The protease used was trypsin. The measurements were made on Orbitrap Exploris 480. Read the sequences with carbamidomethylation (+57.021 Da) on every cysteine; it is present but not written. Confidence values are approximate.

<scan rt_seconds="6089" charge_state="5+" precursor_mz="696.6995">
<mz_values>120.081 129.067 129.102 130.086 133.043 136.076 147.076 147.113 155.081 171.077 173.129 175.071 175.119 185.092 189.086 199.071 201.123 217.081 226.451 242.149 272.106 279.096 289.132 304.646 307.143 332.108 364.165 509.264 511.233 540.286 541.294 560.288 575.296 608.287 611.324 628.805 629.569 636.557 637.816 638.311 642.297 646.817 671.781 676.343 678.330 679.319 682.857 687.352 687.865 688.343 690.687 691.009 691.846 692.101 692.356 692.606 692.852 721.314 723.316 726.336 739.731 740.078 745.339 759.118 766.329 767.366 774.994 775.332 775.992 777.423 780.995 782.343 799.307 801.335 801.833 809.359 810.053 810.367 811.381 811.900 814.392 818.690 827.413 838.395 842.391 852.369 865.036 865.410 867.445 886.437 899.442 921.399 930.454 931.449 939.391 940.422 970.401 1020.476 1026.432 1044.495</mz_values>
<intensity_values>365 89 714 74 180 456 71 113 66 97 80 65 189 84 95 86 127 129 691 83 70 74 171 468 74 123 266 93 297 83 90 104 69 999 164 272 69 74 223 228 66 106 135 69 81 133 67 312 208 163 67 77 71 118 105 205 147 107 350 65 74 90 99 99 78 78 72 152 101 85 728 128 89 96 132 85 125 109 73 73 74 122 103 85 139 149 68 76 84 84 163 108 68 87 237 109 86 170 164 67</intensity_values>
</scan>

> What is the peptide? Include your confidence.
CKLNVEGEHCDVCKEGFYDLSSEDPFGCK [near certain, 99%]

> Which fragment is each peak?
ion	m/z
imm F	120.081
y1-H2O	129.102
y1-NH3	130.086
a1	133.043
imm Y	136.076
y1	147.113
b2-NH3	272.106
b2	289.132
y5^2+	304.646
y2	307.143
int(SED)	332.108
y3	364.165
y4	511.233
y5	608.287
b11^2+	671.781
b12^2+	721.314
y6	723.316
b19^3+	780.995
b13^2+	801.335
b13^2+ iso1	801.833
b20^3+	818.690
y7	852.369
b15-NH3^2+	921.399
y8	939.391
y9	1026.432